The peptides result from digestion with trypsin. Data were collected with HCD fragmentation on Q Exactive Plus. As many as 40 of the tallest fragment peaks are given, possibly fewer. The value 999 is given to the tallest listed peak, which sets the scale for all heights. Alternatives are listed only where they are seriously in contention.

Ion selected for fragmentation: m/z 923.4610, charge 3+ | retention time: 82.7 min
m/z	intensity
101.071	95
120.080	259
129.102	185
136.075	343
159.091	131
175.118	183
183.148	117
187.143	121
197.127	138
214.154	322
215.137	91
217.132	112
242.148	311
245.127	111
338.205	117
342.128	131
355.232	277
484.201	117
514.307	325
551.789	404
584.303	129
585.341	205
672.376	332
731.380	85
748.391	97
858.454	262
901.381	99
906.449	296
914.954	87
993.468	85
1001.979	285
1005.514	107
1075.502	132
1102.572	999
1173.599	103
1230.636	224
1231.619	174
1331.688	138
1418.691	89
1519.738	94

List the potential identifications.
QLIYTFPEDAATSTGAPFWSAPK[+114.0429]R (99%)

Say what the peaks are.
a1 = 101.071, immonium F = 120.080, immonium Y = 136.075, immonium W = 159.091, y1 = 175.118, a2 = 214.154, internal-FP-28 = 217.132, b2 = 242.148, internal-FP = 245.127, b3-17 = 338.205, internal-PED = 342.128, b3 = 355.232, internal-PEDAA = 484.201, y3 = 514.307, y8(2+) = 551.789, y4 = 585.341, y5 = 672.376, b6-18 = 748.391, y6 = 858.454, y18-17(2+) = 993.468, y18(2+) = 1001.979, y7 = 1005.514, y19(2+) = 1075.502, y8 = 1102.572, y9 = 1173.599, y10 = 1230.636, y11 = 1331.688, y12 = 1418.691, y13 = 1519.738

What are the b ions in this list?
b2 and b3.

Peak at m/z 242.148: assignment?
m/z 242.148, ion b2, the first 2 residues (QL), charge 1+.

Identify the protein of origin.
Ubiquitin-activating enzyme E1 1 (UBA1, P93028), residues 749 to 772; it is shared, with other genes numbering 2.

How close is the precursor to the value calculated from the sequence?
That is an error of +0.2 ppm, since the calculated m/z is 923.4608.